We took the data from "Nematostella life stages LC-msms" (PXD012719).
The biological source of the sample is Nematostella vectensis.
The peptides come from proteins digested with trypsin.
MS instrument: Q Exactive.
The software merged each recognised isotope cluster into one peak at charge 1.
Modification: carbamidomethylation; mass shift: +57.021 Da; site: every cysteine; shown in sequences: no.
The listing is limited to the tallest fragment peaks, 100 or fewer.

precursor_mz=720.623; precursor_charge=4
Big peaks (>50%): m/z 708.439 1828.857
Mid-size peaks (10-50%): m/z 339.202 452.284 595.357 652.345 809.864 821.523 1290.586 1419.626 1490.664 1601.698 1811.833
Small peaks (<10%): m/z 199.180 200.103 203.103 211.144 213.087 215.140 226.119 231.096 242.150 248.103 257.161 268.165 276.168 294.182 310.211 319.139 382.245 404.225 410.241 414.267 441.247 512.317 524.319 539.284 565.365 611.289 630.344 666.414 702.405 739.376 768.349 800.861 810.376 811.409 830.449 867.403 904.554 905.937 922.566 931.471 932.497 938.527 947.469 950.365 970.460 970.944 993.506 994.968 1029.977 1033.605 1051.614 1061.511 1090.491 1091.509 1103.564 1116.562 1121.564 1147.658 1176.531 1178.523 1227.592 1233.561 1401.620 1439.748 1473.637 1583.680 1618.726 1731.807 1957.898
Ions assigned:
294.182 y2
441.247 y3
652.345 y5
739.376 y6
947.469 y8
1061.511 y9
1176.531 y10
1233.561 y11
1290.586 y12
1419.626 y13
1490.664 y14
1618.726 y15
809.864 y15++
1731.807 y16
1828.857 y17
1957.898 y18
1029.977 y19++
257.161 b3
524.319 b6
595.357 b7
708.439 b8
821.523 b9
922.566 b10
1051.614 b11
276.168 y2-H2O
1401.620 y13-H2O
1473.637 y14-NH3
1601.698 y15-NH3
800.861 y15-H2O++
1811.833 y17-NH3
970.944 y18-NH3++
904.554 b10-H2O
1033.605 b11-H2O
200.103 QA internal
203.103 TE-CO internal
211.144 PI internal
213.087 TE-H2O internal
215.140 IT internal
231.096 TE internal
242.150 IQ internal
268.165 PVA internal
339.202 PIQ internal
382.245 GKPV internal
410.241 PIQA internal
452.284 PVAAL internal
539.284 PIQAE internal
Best candidate: AGKPVAALITEPIQAEGGDNHASPNFFK [99%]
Mods: none
Chemical formula: C129H199N35O40
Source protein: (S)-3-amino-2-methylpropionate transaminase (NEMVEDRAFT_v1g227385, A7SPT6)
Position in protein: 238-265
Neutral mass: 2878.463 Da
Residues whose order the peaks leave open: A1-K3, P4-A6, H21-A22, P24-N25, F27-K28